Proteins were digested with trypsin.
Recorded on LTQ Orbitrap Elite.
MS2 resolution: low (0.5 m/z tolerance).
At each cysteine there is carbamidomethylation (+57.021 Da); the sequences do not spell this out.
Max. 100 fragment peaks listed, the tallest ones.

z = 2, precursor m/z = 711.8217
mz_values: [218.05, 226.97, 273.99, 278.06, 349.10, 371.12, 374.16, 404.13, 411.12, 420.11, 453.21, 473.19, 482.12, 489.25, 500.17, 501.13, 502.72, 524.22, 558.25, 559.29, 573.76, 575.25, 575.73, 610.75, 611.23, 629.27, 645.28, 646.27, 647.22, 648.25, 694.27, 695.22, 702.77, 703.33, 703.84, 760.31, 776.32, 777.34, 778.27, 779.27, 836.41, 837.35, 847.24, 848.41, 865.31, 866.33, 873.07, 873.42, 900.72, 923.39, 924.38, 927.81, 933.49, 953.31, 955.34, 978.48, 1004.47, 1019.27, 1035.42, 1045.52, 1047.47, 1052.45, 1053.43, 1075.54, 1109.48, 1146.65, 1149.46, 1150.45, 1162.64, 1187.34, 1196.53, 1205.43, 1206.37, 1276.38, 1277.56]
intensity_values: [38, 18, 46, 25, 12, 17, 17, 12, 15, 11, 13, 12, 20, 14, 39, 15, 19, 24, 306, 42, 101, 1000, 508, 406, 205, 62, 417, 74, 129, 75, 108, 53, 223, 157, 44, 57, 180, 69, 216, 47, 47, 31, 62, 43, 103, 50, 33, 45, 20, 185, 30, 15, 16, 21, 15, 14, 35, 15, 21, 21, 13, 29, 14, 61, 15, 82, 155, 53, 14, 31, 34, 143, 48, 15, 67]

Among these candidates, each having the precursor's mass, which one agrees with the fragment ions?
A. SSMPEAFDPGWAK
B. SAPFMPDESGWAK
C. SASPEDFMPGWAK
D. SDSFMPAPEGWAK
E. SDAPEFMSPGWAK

Option E, SDAPEFMSPGWAK.

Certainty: 0.99
Fragment annotation: {"y(10)²⁺": 575.25, "y(6)": 645.28, "y(11)²⁺": 610.75, "y(5)": 558.25, "precursor-H2O²⁺": 702.77, "b(7)": 778.27, "y(8)": 923.39, "y(7)": 776.32, "y(10)": 1149.46, "b(11)": 1205.43, "b(6)": 647.22, "b(8)": 865.31, "y(6)+i": 646.27, "y(7)+i": 777.34, "b(6)-H2O": 629.27, "b(8)-H2O": 847.24, "b(7)-H2O": 760.31, "y(10)+i": 1150.45, "b(8)+i": 866.33, "b(11)+i": 1206.37, "b(7)+i": 779.27, "b(3)": 273.99, "b(8)-H2O+i": 848.41, "y(5)+i": 559.29, "b(5)": 500.17, "y(2)": 218.05, "b(11)-H2O": 1187.34, "y(8)+i": 924.38, "y(9)": 1052.45, "y(9)-NH3": 1035.42, "b(5)-H2O": 482.12, "b(4)": 371.12, "b(5)+i": 501.13, "y(9)+i": 1053.43}